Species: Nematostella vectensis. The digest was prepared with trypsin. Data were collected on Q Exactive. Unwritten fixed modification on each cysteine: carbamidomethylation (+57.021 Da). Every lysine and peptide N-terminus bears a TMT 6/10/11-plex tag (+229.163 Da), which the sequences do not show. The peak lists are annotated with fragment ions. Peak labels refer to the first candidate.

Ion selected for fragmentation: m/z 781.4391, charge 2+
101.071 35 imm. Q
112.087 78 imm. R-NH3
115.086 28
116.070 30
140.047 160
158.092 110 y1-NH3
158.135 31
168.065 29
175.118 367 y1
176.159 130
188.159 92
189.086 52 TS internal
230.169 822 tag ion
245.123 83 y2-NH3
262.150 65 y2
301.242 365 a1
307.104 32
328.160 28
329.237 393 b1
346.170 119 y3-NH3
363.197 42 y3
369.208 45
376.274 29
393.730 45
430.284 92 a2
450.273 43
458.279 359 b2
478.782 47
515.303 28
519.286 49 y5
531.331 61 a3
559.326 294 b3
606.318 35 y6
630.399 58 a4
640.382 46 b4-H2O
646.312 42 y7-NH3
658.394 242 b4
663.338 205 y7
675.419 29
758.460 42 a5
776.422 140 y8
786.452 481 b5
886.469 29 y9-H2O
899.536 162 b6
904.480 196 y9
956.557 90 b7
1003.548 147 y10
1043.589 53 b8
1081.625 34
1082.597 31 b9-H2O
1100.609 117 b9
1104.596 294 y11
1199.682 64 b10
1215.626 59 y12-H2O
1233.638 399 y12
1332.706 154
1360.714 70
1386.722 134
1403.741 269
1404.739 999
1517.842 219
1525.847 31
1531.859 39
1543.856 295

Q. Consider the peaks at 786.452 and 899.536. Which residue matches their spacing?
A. The difference is 113.084, which corresponds to leucine or isoleucine (L/I), residue mass 113.084.

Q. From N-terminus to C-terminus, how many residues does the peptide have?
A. It has 13 residues.

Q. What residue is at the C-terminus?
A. Arginine [R].

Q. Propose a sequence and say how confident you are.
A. VETVQIGSGVTSR
Probability correct: 0.99